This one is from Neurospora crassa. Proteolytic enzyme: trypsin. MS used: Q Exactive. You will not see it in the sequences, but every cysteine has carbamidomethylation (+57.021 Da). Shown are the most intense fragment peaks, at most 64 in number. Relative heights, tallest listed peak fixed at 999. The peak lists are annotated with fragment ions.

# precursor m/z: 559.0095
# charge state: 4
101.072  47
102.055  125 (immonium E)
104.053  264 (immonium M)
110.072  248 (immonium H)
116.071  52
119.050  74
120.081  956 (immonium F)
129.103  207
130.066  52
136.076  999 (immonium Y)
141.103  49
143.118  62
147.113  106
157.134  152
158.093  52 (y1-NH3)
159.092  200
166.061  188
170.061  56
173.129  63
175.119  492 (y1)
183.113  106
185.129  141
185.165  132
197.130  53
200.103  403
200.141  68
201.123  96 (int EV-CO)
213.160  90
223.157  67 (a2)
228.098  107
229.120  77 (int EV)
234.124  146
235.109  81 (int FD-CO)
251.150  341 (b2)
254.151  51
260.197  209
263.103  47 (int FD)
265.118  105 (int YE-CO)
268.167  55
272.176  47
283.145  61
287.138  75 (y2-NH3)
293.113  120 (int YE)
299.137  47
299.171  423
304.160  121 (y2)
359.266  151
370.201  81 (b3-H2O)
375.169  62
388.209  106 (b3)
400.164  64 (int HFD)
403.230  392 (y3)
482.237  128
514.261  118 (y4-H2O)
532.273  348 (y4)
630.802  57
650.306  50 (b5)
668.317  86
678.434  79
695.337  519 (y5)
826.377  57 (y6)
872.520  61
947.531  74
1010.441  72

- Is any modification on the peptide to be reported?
  None.

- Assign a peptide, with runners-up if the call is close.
  IHHFDKGYFDFMYEVER (prob. 0.99)

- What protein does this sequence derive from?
  Eukaryotic translation initiation factor 3 subunit I (tif-34, Q7RXH4), residues 314 to 330.